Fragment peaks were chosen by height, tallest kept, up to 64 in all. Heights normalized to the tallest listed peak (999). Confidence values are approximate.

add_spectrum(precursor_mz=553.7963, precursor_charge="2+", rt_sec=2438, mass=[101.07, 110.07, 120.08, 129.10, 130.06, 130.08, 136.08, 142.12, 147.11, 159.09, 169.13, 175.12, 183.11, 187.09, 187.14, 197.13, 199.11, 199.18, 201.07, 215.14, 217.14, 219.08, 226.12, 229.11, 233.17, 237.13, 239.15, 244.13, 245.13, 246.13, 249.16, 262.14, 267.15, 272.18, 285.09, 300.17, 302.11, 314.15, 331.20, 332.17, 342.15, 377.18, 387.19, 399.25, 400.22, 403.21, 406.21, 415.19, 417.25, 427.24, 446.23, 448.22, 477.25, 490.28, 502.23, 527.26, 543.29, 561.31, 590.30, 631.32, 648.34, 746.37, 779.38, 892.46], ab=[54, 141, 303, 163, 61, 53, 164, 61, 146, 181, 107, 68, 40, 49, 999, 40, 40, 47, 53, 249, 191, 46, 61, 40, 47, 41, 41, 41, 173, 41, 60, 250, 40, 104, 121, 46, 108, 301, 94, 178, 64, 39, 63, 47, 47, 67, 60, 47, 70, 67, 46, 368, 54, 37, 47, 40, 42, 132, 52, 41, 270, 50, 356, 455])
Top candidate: TIIMSLWDK
Confidence: near certain, 99%
Modified residues: none
Chemical formula: C51H83N11O14S
Monoisotopic mass: 1105.5842 Da
Precursor mass error: -5.5 ppm
Matched intensity: 64%
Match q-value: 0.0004
Residues whose order the peaks leave open: T1-I2
Annotation: y1 (147.11) | y2 (262.14) | y3 (448.22) | y4 (561.31) | y5 (648.34) | y6 (779.38) | y7 (892.46) | b2 (215.14) | y1-H2O (129.10) | y1-NH3 (130.08) | y2-H2O (244.13) | y4-H2O (543.29) | b2-H2O (197.13) | a2 (187.14) | int. IM-CO (217.14) | int. IM (245.13) | int. LW-CO (272.18) | int. LW (300.17) | int. WD (302.11) | int. IMS-H2O (314.15) | int. IMS (332.17) | imm. W (159.09)

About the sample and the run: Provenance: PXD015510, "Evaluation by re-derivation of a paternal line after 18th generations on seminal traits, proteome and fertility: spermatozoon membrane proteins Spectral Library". The biological source of the sample is Oryctolagus cuniculus cuniculus. The sample: strain: paternal line R; material: spermatozoa. Proteins were digested with trypsin. The spectra were recorded on TripleTOF 5600.